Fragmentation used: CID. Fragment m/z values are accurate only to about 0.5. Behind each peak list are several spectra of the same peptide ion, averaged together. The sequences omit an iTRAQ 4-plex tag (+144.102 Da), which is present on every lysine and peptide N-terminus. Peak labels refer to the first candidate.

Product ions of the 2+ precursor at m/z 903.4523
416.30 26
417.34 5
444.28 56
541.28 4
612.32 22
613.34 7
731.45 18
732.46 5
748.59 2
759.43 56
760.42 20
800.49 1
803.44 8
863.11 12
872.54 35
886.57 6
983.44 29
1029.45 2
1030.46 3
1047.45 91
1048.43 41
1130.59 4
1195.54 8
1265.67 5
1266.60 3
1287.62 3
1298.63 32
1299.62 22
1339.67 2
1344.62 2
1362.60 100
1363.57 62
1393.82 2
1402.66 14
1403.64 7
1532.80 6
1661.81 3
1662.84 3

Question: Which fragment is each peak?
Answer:
a3	416.30
b3	444.28
b4	541.28
b5	612.32
b5+i	613.34
a6	731.45
b6	759.43
b6+i	760.42
y7	803.44
y9-H2O	1029.45
y9-NH3	1030.46
y9	1047.45
y9+i	1048.43
y11	1265.67
y11+i	1266.60
b11	1287.62
y12-H2O	1344.62
y12	1362.60
y12+i	1363.57
b12	1402.66
b12+i	1403.64
y14	1532.80

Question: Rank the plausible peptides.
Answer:
#1 EGLPAFPM[+15.9949]GNIDQTR (99%)

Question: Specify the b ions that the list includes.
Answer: b3, b4, b5, b6, b11 and b12.